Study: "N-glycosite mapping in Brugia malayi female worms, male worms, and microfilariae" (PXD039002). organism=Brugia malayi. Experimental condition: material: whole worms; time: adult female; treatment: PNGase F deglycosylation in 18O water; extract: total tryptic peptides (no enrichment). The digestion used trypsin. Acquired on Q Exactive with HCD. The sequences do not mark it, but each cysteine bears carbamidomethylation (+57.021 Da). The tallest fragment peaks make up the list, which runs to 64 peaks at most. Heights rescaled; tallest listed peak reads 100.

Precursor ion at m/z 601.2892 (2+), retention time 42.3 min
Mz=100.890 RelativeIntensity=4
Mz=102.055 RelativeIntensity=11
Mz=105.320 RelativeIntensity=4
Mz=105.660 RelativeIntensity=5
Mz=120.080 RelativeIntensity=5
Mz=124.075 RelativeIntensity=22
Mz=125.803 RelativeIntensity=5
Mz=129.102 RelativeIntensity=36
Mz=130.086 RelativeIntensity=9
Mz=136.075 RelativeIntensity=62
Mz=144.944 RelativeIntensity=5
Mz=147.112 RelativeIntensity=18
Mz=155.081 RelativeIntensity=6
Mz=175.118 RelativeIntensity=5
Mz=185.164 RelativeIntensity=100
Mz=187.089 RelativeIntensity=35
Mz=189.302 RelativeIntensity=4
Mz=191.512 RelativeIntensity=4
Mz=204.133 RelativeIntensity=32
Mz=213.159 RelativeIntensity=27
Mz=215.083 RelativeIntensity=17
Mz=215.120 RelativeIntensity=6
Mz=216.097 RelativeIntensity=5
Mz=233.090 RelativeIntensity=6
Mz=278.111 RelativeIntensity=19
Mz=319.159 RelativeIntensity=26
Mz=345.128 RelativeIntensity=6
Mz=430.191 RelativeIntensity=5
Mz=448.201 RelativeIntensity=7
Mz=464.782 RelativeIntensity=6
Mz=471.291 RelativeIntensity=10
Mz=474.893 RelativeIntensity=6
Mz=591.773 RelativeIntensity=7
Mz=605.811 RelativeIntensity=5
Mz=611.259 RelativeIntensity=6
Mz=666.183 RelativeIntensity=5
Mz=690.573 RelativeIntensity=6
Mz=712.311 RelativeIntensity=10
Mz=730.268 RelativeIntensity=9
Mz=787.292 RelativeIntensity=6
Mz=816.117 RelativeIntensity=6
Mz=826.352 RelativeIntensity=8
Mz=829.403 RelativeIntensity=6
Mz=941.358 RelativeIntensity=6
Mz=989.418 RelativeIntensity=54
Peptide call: LVYNTYEN(+0.98)GK, 99%
Modified residues: deamidation on N8
Molecular formula: C54H80N12O19
Share of listed intensity explained: 67%
Cleavages seen: 8 of 9
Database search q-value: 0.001
Stretches of unproven order: L1-V2
Assignments: 102.055 Imm-E, 129.102 y1-H2O, 130.086 y1-NH3, 136.075 Imm-Y, 147.112 y1, 185.164 a2, 204.133 y2, 213.159 b2, 216.097 NT internal, 278.111 YN internal, 319.159 y3, 430.191 y4-H2O, 448.201 y4, 611.259 y5, 712.311 y6, 826.352 y7, 989.418 y8